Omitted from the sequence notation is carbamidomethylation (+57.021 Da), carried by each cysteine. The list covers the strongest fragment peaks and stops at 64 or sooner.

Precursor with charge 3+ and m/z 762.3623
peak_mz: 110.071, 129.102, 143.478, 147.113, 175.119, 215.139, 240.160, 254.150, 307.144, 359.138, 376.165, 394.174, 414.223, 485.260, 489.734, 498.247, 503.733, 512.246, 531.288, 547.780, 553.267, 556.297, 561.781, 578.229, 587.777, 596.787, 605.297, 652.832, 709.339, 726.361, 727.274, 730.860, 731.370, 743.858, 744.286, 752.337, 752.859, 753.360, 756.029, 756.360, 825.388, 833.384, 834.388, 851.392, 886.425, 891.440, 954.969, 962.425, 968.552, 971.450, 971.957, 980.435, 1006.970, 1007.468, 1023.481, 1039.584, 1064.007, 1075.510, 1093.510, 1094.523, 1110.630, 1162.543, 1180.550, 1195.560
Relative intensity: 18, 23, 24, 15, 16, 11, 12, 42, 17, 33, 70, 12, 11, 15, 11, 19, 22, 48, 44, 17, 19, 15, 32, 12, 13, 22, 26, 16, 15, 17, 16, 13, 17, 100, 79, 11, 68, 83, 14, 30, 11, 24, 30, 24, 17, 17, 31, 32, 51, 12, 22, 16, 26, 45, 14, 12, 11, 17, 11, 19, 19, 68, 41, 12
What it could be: not identified

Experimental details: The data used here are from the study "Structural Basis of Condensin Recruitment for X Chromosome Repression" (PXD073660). The biological source of the sample is Caenorhabditis elegans. Conditions of this sample: treatment: BS3 cross-linking; dose: 0.5 mM BS3; extract: in-gel trypsin digest of cross-linked bands. Digestion was done with trypsin. Note that the instrument was Orbitrap Ascend.